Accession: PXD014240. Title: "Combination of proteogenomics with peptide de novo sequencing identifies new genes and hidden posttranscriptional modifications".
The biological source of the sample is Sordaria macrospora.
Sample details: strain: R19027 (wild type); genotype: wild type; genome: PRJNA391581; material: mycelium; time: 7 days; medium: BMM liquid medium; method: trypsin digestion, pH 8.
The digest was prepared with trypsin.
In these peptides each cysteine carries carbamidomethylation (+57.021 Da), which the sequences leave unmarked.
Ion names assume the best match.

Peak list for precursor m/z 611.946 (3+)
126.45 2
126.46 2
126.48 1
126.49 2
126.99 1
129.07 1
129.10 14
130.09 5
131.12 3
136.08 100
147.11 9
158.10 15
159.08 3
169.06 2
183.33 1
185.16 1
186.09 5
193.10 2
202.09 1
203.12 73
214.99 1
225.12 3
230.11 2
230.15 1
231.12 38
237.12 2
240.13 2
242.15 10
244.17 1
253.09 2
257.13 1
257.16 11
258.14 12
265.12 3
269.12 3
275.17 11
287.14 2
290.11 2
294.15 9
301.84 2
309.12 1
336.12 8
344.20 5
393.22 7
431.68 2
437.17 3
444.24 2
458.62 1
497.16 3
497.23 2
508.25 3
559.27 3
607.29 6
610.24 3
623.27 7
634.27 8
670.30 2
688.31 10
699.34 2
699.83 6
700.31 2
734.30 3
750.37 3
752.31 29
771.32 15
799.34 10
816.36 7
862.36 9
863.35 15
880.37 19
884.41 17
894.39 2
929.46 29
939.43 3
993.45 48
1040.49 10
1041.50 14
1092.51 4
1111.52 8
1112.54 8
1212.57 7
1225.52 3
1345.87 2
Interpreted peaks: 129.10: y1-H2O, 130.09: y1-NH3, 136.08: Y immonium, 147.11: y1, 230.11: int. TAG, 257.16: y2-H2O, 258.14: y2-NH3, 269.12: int. TGQ-H2O, 275.17: y2, 287.14: int. TGQ, 309.12: y5-NH3^2, 336.12: b3, 437.17: b4, 497.16: int. HDED, 634.27: y5, 699.34: y13^2, 771.32: y6, 884.41: y7, 1040.49: y9, 1111.52: y10, 1212.57: y11
Peptide call: DGYTGQTAGVLHDEDQK (confidence 99%)
Theoretical neutral mass: 1832.8177 Da
Share of listed intensity explained: 35%
Cleavages seen: 10 of 16
Taxon: Sordaria macrospora
Order not shown by the fragments: D1-Y3, G5-Q6, G9-V10, D13-D15